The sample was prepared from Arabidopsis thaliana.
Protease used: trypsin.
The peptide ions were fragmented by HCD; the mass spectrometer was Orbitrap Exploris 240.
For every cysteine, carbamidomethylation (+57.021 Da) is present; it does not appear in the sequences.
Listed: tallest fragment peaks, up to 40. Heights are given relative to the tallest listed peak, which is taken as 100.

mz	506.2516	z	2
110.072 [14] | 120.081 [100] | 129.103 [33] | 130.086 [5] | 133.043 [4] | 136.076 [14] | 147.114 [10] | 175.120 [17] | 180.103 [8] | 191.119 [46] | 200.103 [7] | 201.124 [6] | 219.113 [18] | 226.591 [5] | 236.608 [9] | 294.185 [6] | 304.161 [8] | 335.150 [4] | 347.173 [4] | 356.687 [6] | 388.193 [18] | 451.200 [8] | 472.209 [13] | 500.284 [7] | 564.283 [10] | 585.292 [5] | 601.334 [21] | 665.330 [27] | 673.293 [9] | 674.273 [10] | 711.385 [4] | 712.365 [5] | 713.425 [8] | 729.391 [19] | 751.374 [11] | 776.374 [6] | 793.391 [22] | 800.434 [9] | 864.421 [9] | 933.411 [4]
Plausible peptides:
  FAQTLM[Oxidation]ER | firm
Calculated monoisotopic mass: 1010.4855 Da
Mass error: +3.1 ppm
Cleavages seen: 7 of 7
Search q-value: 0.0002
Marked peaks:
110.072 [14] ? | 120.081 [100] immonium F | 129.103 [33] ? | 130.086 [5] ? | 133.043 [4] ? | 136.076 [14] ? | 147.114 [10] ? | 175.120 [17] y1 | 180.103 [8] ? | 191.119 [46] a2 | 200.103 [7] int(AQ) | 201.124 [6] ? | 219.113 [18] b2 | 226.591 [5] ? | 236.608 [9] ? | 294.185 [6] ? | 304.161 [8] y2 | 335.150 [4] ? | 347.173 [4] b3 | 356.687 [6] ? | 388.193 [18] y6-H2O 2+ | 451.200 [8] y3 | 472.209 [13] ? | 500.284 [7] y4-CH4SO | 564.283 [10] y4 | 585.292 [5] ? | 601.334 [21] y5-CH4SO | 665.330 [27] y5 | 673.293 [9] ? | 674.273 [10] ? | 711.385 [4] ? | 712.365 [5] ? | 713.425 [8] ? | 729.391 [19] y6-CH4SO | 751.374 [11] ? | 776.374 [6] ? | 793.391 [22] y6 | 800.434 [9] y7-CH4SO | 864.421 [9] y7 | 933.411 [4] ?